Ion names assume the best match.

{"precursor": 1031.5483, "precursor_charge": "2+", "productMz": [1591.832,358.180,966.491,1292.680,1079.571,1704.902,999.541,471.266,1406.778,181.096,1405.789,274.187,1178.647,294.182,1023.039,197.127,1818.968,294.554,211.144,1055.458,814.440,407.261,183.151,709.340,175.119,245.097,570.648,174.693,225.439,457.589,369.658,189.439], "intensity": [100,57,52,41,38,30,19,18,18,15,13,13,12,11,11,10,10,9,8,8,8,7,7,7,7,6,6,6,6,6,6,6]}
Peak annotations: 175.119 [y1], 274.187 [y2], 966.491 [y8], 1079.571 [y9], 1178.647 [y10], 1292.680 [y11], 1405.789 [y12], 1591.832 [y14], 1704.902 [y15], 245.097 [b2], 358.180 [b3], 471.266 [b4], 181.096 [b2-CH4SO], 294.182 [b3-CH4SO], 1023.039 [precursor-NH3++], 183.151 [internal-PI-CO], 211.144 [internal-PI]
What it could be:
#1 M(ox)PILGEINVIGYTLEEVR [firm]
PTMs: oxidation on M1
Backbone bonds with an ion: 10 of 17
Observed mass: 2061.082 Da

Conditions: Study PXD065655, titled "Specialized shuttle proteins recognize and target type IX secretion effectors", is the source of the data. Sampled organism(s): Flavobacterium johnsoniae. The study asks which PorP/SprF-like shuttle proteins recognize Type B C-terminal domains (CTDs) of type IX secretion substrates in Flavobacterium johnsoniae. Strains producing sfGFP fused to various CTDs, or periplasmic sfGFP as a control, were cross-linked and anti-GFP pull-downs were analysed by label-free quantitative proteomics, with three biological replicates each injected three times. The sample: strain: CJ1827 (streptomycin-resistant derivative of ATCC 17061); material: cell lysate; medium: Casitone Yeast Extract (CYE); extract: anti-GFP co-immunoprecipitation after DSSO cross-linking. The peptides result from digestion with trypsin. Recorded on Q Exactive Plus. Note that fragments of known charge are reported as if singly charged.